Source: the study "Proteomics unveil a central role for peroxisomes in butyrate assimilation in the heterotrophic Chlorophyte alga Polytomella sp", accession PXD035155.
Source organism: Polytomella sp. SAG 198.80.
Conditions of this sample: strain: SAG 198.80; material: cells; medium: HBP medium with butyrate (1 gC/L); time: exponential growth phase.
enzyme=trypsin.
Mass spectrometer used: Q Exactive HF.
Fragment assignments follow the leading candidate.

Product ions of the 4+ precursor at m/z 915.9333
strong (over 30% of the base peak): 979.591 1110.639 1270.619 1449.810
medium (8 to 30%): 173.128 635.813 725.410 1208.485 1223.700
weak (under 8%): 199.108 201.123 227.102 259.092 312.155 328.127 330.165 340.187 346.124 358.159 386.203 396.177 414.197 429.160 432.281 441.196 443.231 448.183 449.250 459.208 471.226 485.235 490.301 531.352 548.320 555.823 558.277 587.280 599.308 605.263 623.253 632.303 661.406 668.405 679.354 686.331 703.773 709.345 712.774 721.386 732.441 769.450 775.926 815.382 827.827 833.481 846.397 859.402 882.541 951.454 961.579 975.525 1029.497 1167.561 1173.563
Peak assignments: 432.281 [y4], 531.352 [y5 +V], 668.405 [y6 +H], 769.450 [y7 +T], 882.541 [y8 +L], 979.591 [y9 +P], 490.301 [y9^2], 1110.639 [y10 +M], 555.823 [y10^2], 1449.810 [y13 +PEL], 725.410 [y13^2], 775.926 [y14^2 +T], 201.123 [b2 +SL], 330.165 [b3 +E], 459.208 [b4 +E], 558.277 [b5 +V], 686.331 [b7 +GA], 961.579 [y9-18], 312.155 [b3-18], 441.196 [b4-18], 173.128 [a2], 199.108 [int(TP)], 227.102 [int(PE)], 259.092 [int(EE)], 340.187 [int(PEL)], 346.124 [int(TDE)], 358.159 [int(EEV)], 443.231 [int(MPLT)], 449.250 [int(PLTH)], 471.226 [int(PELM)], 548.320 [int(PLTHV)], 661.406 [int(PLTHVL)]
Peptide matches:
  SLEEVGAGDQGHM[Oxidation]FGYATDETPELMPLTHVLATK, 90%
Mods: oxidation on M13
Elemental formula: C159H246N40O55S2
Precursor mass error: -2.3 ppm
Explained intensity: 66%
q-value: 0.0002
Source protein: S-adenosylmethionine synthase (PPAR00522_LOCUS7771, A0A7S0YBR9)
Location: 117-150
Neutral mass: 3659.704 Da
Stretches of unproven order: S1-L2, G6-A7, G8-E20, P22-L24, L31-K34